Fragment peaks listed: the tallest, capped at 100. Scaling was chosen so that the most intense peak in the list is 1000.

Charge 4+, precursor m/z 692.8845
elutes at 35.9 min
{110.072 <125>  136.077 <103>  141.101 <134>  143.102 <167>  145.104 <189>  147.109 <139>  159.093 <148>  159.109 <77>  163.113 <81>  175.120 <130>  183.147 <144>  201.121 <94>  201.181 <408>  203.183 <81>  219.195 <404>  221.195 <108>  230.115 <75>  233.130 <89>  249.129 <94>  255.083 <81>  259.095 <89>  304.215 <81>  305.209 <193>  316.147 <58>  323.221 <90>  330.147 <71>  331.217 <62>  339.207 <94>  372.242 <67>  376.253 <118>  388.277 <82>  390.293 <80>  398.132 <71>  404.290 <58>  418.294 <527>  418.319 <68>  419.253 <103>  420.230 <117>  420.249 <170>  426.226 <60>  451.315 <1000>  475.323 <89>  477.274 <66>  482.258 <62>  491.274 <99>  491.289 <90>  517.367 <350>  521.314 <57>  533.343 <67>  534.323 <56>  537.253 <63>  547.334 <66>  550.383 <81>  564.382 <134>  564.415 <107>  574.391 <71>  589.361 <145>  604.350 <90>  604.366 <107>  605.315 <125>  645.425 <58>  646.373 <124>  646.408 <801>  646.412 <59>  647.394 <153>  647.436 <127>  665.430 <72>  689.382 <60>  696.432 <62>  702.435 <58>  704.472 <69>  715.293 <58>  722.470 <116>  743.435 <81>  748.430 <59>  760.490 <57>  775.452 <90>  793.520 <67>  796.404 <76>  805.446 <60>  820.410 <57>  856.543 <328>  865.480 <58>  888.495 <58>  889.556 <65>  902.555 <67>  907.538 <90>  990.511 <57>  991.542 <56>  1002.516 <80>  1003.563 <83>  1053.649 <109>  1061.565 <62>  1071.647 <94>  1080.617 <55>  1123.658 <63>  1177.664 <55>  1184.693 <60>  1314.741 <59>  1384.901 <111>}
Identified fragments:
ion	m/z
y1 +K[iTRAQ8plex]	451.315
y4 +GTI	722.470
y5 +A	793.520
y7 +GG	907.538
b1 +[iTRAQ8plex]-I	418.294
b2 +V	517.367
b3 +E	646.408
b5 +PI	856.543
b7 +QS	1071.647
y3-H2O	647.436
y4-H2O	704.472
y7-H2O	889.556
internal-AGT	230.115
Peptide candidates: {"[iTRAQ8plex]-IVEPIQSIEFTQGDGGAGTIK[iTRAQ8plex]": 0.90}
Mods: an iTRAQ 8-plex tag on the N-terminus and an iTRAQ 8-plex tag on K21
Theoretical neutral mass: 2767.5217 Da
Error: -4.6 ppm
Share of listed intensity explained: 31%
From protein: Bet v I/Major latex protein domain-containing protein (Ahy_B04g070186, A0A444ZFJ7)
Measured neutral mass: 2767.509 Da
Order not fixed by the main ion series: P4-I5, Q6-S7, I8-D14, G18-I20

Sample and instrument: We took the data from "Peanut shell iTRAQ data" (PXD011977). The sample material stems from Arachis hypogaea. Proteins were digested with trypsin. Acquired on TripleTOF 5600.